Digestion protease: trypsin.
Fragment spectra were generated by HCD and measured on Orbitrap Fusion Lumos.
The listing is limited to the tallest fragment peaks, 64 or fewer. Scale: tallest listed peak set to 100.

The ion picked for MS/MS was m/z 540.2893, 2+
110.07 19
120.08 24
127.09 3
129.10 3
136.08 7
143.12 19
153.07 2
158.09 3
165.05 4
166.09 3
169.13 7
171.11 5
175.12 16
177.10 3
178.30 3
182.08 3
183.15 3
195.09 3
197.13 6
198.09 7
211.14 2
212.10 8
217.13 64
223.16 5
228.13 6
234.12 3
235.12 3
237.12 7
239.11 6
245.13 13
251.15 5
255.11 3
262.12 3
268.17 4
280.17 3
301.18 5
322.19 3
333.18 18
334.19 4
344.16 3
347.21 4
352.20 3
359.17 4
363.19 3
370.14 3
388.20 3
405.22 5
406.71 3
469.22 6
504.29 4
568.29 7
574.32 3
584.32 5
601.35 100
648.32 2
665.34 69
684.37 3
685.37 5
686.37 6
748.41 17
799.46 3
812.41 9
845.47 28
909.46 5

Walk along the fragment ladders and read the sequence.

Neutral mass 1078.564 Da (precursor m/z 540.2893, 2+).

From the C-terminus, the y series, with water plus one proton (19.018) as its origin:
y1 175.12: +156.10 = R
y2 322.19: +147.07 = F
y3 469.22: +147.03 = M(+15.99)
y4 568.29: +99.07 = V
y5 665.34: +97.05 = P
y6 812.41: +147.07 = F
y7 909.46: +97.05 = P
Subtract the last y ion from the whole peptide (MH+): 170.11 = possibly A + V, or G + L/I

The b-ion series, read from the N-terminus, with a start of 1.007 (one proton):
b2 171.11: +170.10 = possibly A + V, or G + L/I
b3 268.17: +97.06 = P

Sequence with mass gaps: [gap 170.10]PFPVM[+15.9949]FR.

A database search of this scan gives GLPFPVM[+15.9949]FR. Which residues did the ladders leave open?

170.10: GL, 170.106 by calculation
The peptide's calculated mass is 1078.563 Da.

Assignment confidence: secure
Peak assignments: 120.08 F immonium; 143.12 a2; 158.09 y1-NH3; 171.11 b2; 175.12 y1; 268.17 b3; 301.18 y5-CH4SO 2+; 322.19 y2; 333.18 y5 2+; 344.16 internal PVM[+15.9949]; 405.22 y3-CH4SO; 406.71 y6 2+; 469.22 y3; 504.29 y4-CH4SO; 568.29 y4; 601.35 y5-CH4SO; 648.32 y5-NH3; 665.34 y5; 748.41 y6-CH4SO; 812.41 y6; 845.47 y7-CH4SO; 909.46 y7